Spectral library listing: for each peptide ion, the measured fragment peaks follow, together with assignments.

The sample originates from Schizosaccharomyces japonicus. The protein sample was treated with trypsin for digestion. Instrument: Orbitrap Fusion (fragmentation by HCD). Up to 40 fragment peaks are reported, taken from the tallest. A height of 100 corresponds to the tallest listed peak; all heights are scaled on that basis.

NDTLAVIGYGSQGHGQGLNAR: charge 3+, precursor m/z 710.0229
173.4642 [13%] 173.4836 [12%] 230.0748 [9%](b2) 286.1745 [6%](internal TLA) 313.1149 [18%](b3-H2O)
331.1245 [11%](b3) 426.1971 [14%](b4-H2O) 497.2347 [6%](b5-H2O) 498.2251 [6%] 515.2473 [15%](b5)
530.3039 [9%](y5) 591.2932 [18%](y12++) 597.2936 [9%] 614.3145 [15%](b6) 624.3428 [6%]
672.8236 [21%](y13++) 692.3264 [14%](y14-H2O++) 692.8232 [14%](y14-NH3++) 693.3893 [12%] 701.3338 [100%](y14++)
703.6813 [5%] 715.3841 [22%](y7) 748.8765 [6%](y15-H2O++) 749.3697 [8%](y15-NH3++) 757.8765 [98%](y15++)
775.3833 [5%] 807.4097 [57%](y16++) 813.0684 [6%] 833.9182 [7%](y17-H2O++) 842.9273 [74%](y17++)
852.4411 [10%](y8) 899.4665 [21%](y18++) 909.4626 [21%](y9) 949.9984 [11%](y19++) 950.4937 [15%](y19++ isotope)
1006.4088 [6%] 1019.4663 [7%] 1124.5603 [6%](y11) 1181.5687 [11%](y12) 1615.0161 [5%]
Estimated confidence: almost certain, 99%

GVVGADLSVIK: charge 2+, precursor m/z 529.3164
129.0928 [1%] 129.1016 [17%](a2) 147.1124 [3%](y1) 157.0965 [15%](b2) 173.1278 [2%]
173.4682 [12%] 173.4862 [2%] 199.1800 [3%] 211.1434 [4%] 217.0813 [1%]
227.1745 [2%] 256.1644 [3%](b3) 260.1969 [3%](y2) 311.7996 [1%] 343.1593 [2%](internal VGAD)
354.3432 [1%] 359.2668 [2%](y3) 395.1543 [2%] 412.1793 [3%] 429.7010 [5%]
446.2965 [6%](y4) 451.2704 [7%](y9++) 456.2535 [1%] 525.2665 [5%] 543.2736 [5%]
559.3799 [10%](y5) 589.2875 [3%] 590.3036 [1%] 656.3640 [2%] 671.3822 [2%]
671.8830 [2%] 674.4084 [13%](y6) 717.3522 [3%] 745.4456 [18%](y7) 794.4125 [1%]
802.2929 [2%] 802.4665 [100%](y8) 830.4370 [8%] 858.3992 [5%] 901.5345 [35%](y9)
Estimated confidence: almost certain, 99%

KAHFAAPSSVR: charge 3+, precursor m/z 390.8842
110.0715 [4%](imm(H)) 113.9391 [3%] 120.0806 [18%](imm(F)) 130.0870 [4%] 144.2218 [3%]
147.1124 [4%] 149.0229 [25%] 171.1492 [14%] 173.4721 [23%] 175.1185 [9%](y1)
242.6376 [4%](b4++) 261.9155 [3%] 264.1583 [7%] 273.1553 [16%](y5++) 278.1553 [11%](b5++)
313.6724 [6%](b6++) 320.1716 [10%](b3-NH3) 337.1985 [20%](b3) 361.2201 [12%](y3) 363.2156 [6%]
408.2360 [7%] 427.2132 [9%] 439.2463 [5%] 448.2517 [59%](y4) 467.2369 [4%](b4-NH3)
484.2657 [10%](b4) 496.2410 [5%] 509.6498 [4%] 527.2958 [11%](y5-H2O) 528.2775 [9%](y5-NH3)
538.2797 [8%](b5-NH3) 545.3044 [100%](y5) 555.3024 [15%](b5) 583.2729 [43%] 598.3458 [7%](a6)
616.3398 [19%](y6) 626.3429 [11%](b6) 682.3390 [15%] 687.3765 [8%](y7) 688.4011 [4%]
Estimated confidence: almost certain, 99%